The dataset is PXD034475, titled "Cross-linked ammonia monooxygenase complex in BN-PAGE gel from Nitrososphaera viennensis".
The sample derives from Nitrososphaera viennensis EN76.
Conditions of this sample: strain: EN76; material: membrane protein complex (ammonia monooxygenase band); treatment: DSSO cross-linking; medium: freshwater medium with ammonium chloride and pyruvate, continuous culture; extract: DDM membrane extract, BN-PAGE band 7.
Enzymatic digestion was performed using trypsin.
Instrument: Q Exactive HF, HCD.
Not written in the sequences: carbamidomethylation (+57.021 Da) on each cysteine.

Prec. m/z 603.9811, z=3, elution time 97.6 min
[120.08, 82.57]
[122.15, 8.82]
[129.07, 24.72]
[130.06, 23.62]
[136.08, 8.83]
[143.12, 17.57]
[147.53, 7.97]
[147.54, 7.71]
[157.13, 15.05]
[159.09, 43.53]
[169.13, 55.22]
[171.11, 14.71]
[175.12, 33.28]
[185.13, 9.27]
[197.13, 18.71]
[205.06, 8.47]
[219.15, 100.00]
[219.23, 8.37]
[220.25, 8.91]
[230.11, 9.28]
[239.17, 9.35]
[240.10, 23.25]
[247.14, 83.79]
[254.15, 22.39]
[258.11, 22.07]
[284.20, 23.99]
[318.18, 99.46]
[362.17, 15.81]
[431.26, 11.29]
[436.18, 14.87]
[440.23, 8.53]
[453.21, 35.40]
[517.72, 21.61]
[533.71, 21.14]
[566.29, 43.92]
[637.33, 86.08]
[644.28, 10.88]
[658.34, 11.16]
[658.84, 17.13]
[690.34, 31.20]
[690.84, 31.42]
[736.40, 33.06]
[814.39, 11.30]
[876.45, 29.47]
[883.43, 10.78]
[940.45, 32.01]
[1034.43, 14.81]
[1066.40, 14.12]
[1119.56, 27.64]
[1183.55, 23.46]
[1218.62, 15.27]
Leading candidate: FVALPVGWGM(ox)VAIYDR
Posterior probability: 0.99
Elemental formula: C86H128N20O21S
Calculated mass: 1808.9284 Da
Error: -3.8 ppm
Intensity explained: 81%
Bond coverage: 11 of 15
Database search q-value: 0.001
Measured neutral mass: 1808.921 Da
Termini: one end was not made by the enzyme
What each peak is:
m/z 175.12: y1+
m/z 453.21: y3+
m/z 566.29: y4+
m/z 637.33: y5+
m/z 736.40: y6+
m/z 883.43: y7+
m/z 940.45: y8+
m/z 1183.55: y10+
m/z 690.34: y12++
m/z 247.14: b2+
m/z 318.18: b3+
m/z 431.26: b4+
m/z 436.18: y3-NH3+
m/z 876.45: y8-CH4SO+
m/z 1119.56: y10-CH4SO+
m/z 1218.62: y11-CH4SO+
m/z 658.34: y12-CH4SO++
m/z 219.15: a2+
m/z 143.12: internal VA-CO
m/z 157.13: internal AL-CO
m/z 169.13: internal PV-CO
m/z 171.11: internal VA
m/z 185.13: internal AL
m/z 197.13: internal PV
m/z 205.06: internal GM(ox)
m/z 254.15: internal PVG
m/z 284.20: internal VAL
m/z 440.23: internal PVGW
m/z 644.28: internal PVGWGM(ox)
m/z 120.08: imm F
m/z 136.08: imm Y
m/z 159.09: imm W
m/z 658.84: y12-CH4SO++ M+1
m/z 690.84: y12++ M+1